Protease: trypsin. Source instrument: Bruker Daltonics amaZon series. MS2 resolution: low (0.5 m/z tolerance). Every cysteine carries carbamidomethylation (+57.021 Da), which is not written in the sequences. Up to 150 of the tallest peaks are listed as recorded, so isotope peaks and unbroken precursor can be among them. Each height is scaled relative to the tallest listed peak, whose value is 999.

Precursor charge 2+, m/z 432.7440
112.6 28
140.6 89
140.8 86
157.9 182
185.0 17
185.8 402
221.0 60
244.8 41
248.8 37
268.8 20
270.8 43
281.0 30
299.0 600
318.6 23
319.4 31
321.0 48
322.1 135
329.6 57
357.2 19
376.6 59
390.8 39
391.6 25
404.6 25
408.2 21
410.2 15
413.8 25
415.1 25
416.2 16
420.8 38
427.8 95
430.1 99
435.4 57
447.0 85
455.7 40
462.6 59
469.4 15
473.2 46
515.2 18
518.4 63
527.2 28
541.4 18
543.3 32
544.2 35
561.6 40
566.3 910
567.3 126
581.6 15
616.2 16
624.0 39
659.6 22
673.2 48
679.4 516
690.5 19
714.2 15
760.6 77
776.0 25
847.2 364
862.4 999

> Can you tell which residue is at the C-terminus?
Arginine, symbol R.

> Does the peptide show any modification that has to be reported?
No, nothing to report.

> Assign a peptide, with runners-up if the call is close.
NAIMIFR
How sure: fairly confident, 95%
Runners-up: none in contention

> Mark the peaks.
157.9: a2 or y1-NH3
185.8: b2
281.0: b3-H2O
299.0: b3
322.1: y2
430.1: b4
435.4: y3
543.3: b5
566.3: y4
567.3: y4 iso1
673.2: b6-NH3
679.4: y5

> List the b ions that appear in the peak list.
b2, b3, b4 and b5.